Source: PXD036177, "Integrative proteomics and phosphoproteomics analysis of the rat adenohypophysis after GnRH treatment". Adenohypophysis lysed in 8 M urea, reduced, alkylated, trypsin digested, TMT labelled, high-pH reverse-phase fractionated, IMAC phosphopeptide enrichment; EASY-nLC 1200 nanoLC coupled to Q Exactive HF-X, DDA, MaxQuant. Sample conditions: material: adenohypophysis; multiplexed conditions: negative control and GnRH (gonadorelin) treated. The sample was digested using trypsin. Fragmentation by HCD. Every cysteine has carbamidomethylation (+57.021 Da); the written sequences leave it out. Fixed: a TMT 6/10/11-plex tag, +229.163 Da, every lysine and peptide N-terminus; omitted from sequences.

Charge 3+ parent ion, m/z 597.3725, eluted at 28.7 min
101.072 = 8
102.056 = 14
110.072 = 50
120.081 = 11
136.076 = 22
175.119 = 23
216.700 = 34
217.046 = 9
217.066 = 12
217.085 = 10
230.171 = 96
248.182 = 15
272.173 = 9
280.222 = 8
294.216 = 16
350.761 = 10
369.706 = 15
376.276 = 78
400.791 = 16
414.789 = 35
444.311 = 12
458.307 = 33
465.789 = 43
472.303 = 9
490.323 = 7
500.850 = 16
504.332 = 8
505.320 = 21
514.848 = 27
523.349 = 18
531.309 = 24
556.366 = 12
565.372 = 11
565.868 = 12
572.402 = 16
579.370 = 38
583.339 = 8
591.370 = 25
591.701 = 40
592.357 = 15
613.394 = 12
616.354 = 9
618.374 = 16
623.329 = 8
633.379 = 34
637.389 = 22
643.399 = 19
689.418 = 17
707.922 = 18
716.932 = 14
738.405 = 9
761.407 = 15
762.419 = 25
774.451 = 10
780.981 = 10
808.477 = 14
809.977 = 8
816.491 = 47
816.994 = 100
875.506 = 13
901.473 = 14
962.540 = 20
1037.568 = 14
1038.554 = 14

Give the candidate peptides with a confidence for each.
#1 KLQSLEQEK - 0.99

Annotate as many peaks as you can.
{"376.276": "y1 +K", "505.320": "y2 +E", "633.379": "y3 +Q", "762.419": "y4 +E", "875.506": "y5 +L", "962.540": "y6 +S", "294.216": "b1++ +K", "350.761": "b2++ +L", "414.789": "b3++ +Q", "458.307": "b4++ +S", "514.848": "b5++ +L", "579.370": "b6++ +E", "643.399": "b7++ +Q", "707.922": "b8++ +E", "616.354": "y3-NH3", "591.370": "precursor-H2O+++", "591.701": "precursor-NH3+++", "101.072": "Q immonium", "102.056": "E immonium", "230.171": "intact tag"}